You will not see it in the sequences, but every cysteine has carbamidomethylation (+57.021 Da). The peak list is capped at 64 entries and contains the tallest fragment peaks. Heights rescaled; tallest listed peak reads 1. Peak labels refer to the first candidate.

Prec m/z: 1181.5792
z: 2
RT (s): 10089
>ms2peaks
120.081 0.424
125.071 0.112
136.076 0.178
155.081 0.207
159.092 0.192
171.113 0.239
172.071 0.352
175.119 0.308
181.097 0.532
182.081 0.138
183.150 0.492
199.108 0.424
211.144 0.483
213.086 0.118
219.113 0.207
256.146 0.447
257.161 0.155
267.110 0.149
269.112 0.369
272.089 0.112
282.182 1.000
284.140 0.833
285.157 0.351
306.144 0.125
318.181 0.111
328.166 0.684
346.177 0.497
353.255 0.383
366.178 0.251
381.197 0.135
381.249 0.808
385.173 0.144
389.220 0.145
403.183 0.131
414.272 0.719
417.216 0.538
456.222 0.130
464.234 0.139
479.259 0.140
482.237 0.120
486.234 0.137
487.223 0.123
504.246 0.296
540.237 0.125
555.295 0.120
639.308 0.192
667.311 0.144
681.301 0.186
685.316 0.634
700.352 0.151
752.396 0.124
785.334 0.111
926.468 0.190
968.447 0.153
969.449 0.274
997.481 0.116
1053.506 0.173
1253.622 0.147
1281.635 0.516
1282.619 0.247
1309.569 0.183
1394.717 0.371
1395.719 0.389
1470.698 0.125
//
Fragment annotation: 182.081 -> y1 +Y; 269.112 -> y2 +S; 487.223 -> y4 +FA; 685.316 -> y6 +PT; 968.447 -> y8 +PW; 172.071 -> b2 +GN; 285.157 -> b3 +I; 1053.506 -> b10; 1281.635 -> b12 +EV; 1394.717 -> b13 +I; 667.311 -> y6-H2O; 257.161 -> a3; 1253.622 -> a12; 306.144 -> int(FAS); 328.166 -> int(PTF-H2O); 346.177 -> int(PTF); 366.178 -> int(VHE); 417.216 -> int(PTFA); 479.259 -> int(HEVI); 482.237 -> int(PWPT); 504.246 -> int(PTFAS); 120.081 -> imm F; 136.076 -> imm Y; 159.092 -> imm W; 1395.719 -> b13 M+1
Potential peptides:
- GNIINMSSVHEVIPWPTFASY, probability 90%
Modifications: none
Theoretical neutral mass: 2361.1464 Da
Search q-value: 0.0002
Protein: Glucose 1-dehydrogenase (PMI1532, B4EXW5)
Protein positions: 139-159
Protein's organism: Proteus mirabilis
Neutral mass: 2361.144 Da
Specificity: one end was not made by the enzyme
Order taken from the database: G1-N2, I4-H10, E11-V12, P14-W15, P16-T17, F18-A19

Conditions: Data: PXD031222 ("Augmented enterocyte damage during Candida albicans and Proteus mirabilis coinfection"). The study's record names Candida albicans and Proteus mirabilis HI4320. Recorded for this sample: strain: HI4320; medium: KBM cell culture medium; treatment: none (unconditioned medium); time: 5 h. Enzyme: trypsin. Data acquired on Q Exactive HF.